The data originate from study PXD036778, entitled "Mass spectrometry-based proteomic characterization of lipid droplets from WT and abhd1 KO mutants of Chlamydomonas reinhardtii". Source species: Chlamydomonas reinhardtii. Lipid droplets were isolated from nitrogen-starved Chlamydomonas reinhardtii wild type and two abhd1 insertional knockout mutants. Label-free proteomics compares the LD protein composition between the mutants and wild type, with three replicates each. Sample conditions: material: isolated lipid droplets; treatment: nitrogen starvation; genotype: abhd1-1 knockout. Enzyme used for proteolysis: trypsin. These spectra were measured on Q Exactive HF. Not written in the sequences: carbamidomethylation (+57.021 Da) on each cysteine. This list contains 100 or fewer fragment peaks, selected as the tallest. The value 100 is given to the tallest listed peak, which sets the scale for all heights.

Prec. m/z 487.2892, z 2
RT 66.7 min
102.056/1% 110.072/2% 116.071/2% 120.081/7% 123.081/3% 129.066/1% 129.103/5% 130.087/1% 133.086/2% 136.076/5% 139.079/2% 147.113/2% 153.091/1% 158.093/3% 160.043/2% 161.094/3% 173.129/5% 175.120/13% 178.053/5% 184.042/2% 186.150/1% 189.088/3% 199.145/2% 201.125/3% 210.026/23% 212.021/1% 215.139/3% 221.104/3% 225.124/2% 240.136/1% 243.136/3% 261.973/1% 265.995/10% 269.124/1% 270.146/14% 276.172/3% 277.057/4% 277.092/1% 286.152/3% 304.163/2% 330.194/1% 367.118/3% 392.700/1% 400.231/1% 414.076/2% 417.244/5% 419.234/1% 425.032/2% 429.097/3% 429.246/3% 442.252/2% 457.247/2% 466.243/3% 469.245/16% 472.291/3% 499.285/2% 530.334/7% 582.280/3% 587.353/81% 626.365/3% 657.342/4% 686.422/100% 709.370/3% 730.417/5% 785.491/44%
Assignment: STVVGLIER
Assignment confidence: 99%
Precursor error: +3.5 ppm
Observed mass: 972.564 Da
Order taken from the database: S1-T2
Fragment annotation:
* 102.06 = imm(E)
* 158.09 = y1-NH3+
* 161.09 = a2+
* 173.13 = internal TV-CO
* 175.12 = y1+
* 189.09 = b2+
* 199.15 = internal VV
* 201.13 = internal TV
* 215.14 = internal IE-CO
* 225.12 = internal IE-H2O
* 243.14 = internal IE
* 270.15 = b3-H2O+
* 286.15 = y2-H2O+
* 304.16 = y2+
* 417.24 = y3+
* 530.33 = y4+
* 587.35 = y5+
* 686.42 = y6+
* 785.49 = y7+